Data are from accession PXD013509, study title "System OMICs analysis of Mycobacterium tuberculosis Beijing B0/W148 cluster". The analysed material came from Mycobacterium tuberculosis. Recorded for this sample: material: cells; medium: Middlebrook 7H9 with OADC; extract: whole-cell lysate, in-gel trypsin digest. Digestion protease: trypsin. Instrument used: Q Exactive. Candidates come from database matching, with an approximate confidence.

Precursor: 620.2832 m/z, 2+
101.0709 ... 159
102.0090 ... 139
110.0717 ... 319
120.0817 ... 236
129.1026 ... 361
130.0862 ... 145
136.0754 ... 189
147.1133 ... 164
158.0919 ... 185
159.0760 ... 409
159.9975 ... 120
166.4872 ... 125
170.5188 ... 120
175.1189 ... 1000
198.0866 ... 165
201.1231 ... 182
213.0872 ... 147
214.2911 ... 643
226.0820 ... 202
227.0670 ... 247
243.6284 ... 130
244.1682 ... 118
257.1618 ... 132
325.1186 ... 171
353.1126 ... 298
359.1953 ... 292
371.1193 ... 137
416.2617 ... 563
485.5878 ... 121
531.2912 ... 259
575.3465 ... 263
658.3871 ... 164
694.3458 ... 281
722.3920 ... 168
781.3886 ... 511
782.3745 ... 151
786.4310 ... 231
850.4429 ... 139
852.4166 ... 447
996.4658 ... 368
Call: QDGSASYDAAVR (prob. 0.99)
PTMs: none
Calculated mass: 1238.5527 Da
Share of listed intensity explained: 50%
Bonds covered: 7 of 11
Neutral mass: 1238.552 Da
Labelled peaks:
  175.1189 y1
  416.2617 y4
  781.3886 y7
  852.4166 y8
  159.0760 internal SA
  996.4658 y10
  694.3458 y6
  531.2912 y5
  227.0670 b2-NH3
  226.0820 b2-H2O
  136.0754 immonium Y
  158.0919 y1-NH3
  101.0709 a1
  371.1193 b4-NH3
  257.1618 y2-NH3